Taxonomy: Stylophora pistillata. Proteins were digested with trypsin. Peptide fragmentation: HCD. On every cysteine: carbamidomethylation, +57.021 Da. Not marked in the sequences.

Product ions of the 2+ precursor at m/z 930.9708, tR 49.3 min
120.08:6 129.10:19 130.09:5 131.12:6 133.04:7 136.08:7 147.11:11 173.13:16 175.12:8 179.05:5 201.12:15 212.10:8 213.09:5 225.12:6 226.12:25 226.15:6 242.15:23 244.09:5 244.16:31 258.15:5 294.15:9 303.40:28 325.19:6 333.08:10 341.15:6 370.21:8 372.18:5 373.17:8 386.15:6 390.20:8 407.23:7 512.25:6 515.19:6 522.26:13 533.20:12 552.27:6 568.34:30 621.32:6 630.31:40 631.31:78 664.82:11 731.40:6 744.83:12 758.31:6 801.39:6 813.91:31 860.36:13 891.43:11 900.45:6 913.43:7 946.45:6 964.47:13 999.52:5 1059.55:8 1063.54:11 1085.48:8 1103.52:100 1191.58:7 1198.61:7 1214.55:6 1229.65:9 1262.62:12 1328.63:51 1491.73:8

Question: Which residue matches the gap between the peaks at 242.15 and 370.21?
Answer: The interval measures 128.06 and matches glutamine (Q), residue mass 128.06.

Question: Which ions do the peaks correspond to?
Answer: y1-H2O 129.10; y1-NH3 130.09; y1 147.11; b2-NH3 225.12; b2 242.15; y2 294.15; b3 370.21; y3 407.23; y4 522.26; y5 621.32; y14-H2O++ 801.39; y8-H2O 946.45; y8 964.47; y9 1063.54; y10 1191.58; y11 1262.62; y13 1491.73

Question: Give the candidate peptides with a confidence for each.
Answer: LQQTQAQVDEVVDIM(ox)K
Probability: 99%

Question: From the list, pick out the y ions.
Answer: y1, y2, y3, y4, y5, y8, y9, y10, y11 and y13.

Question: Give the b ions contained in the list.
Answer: b2 and b3.